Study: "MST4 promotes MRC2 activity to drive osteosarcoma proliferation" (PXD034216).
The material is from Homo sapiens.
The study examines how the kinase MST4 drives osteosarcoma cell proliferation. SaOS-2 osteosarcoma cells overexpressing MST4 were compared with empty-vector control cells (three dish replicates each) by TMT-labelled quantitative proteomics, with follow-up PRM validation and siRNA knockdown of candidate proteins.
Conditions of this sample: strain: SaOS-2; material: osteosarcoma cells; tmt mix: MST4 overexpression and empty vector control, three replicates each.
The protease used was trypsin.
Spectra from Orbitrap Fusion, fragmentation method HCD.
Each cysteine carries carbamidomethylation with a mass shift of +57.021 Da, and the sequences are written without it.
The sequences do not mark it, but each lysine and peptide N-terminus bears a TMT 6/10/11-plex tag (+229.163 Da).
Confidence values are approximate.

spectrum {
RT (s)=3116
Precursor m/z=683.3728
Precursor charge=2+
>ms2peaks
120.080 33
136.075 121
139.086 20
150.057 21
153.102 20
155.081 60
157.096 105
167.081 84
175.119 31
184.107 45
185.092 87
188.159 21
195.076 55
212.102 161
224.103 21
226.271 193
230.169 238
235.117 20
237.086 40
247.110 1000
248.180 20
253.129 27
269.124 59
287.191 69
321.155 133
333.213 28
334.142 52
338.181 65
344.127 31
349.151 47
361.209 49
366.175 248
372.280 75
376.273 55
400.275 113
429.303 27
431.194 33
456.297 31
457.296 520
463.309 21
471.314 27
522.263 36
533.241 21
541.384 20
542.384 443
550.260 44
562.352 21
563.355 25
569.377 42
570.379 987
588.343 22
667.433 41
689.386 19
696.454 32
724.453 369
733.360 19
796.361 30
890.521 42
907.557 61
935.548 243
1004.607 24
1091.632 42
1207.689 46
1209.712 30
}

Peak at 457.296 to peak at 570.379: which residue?
The gap is 113.083, which matches leucine or isoleucine (L/I), residue mass 113.084.

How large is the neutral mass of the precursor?
1364.731 Da, calculated as (m/z − 1.00728) × 2.

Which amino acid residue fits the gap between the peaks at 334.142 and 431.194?
For a gap of 97.052, the match is proline (P), with residue mass 97.053.

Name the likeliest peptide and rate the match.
{"GIGLPGPNPSPM": "99%"}

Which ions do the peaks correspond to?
[(150.057, "y1"), (155.081, "int(PG)"), (157.096, "int(PS-CO)"), (167.081, "int(PS-H2O)"), (184.107, "int(PN-CO)"), (185.092, "int(PS)"), (212.102, "int(PN)"), (230.169, "tag ion"), (247.110, "y2"), (269.124, "int(GPN)"), (287.191, "b1"), (334.142, "y3"), (366.175, "int(PGPN)"), (372.280, "a2"), (400.275, "b2"), (429.303, "a3"), (431.194, "y4"), (457.296, "b3"), (542.384, "a4"), (550.260, "int(PGPNPS)"), (570.379, "b4"), (667.433, "b5"), (696.454, "a6"), (724.453, "b6"), (796.361, "y8"), (907.557, "a8"), (935.548, "b8")]